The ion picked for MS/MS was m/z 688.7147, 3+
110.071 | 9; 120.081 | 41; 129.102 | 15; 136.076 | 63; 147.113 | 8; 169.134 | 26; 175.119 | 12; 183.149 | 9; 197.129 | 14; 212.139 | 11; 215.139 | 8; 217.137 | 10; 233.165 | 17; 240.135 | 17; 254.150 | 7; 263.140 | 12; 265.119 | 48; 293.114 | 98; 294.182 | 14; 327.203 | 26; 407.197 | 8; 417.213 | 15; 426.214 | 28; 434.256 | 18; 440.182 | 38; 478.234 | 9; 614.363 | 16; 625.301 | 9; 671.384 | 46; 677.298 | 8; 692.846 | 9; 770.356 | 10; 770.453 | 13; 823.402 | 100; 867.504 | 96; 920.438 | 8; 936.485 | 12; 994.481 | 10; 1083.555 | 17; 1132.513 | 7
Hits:
- GMAALNTGAPITVPVGPATLGR 60%
- something else 40%
Measured neutral mass: 2063.122 Da
Ion assignments:
m/z 175.12: y1
m/z 614.36: y6
m/z 671.38: y7
m/z 770.45: y8
m/z 867.50: y9
m/z 434.26: y9^2+
m/z 426.21: b5-H2O
m/z 770.36: b9-NH3
m/z 254.15: PVG internal
Probable co-eluting peptide: YEFIPTFAMEK, 2+, precursor 688.33. Ions: y1 147.11, b2 293.11, y3 407.20, b3 440.18, y4 478.23, y5 625.30, y7 823.40, y8 936.49, y9 1083.56

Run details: Digestion of the proteins employed trypsin. Precursors were fragmented using HCD; instrument: Orbitrap Exploris 480.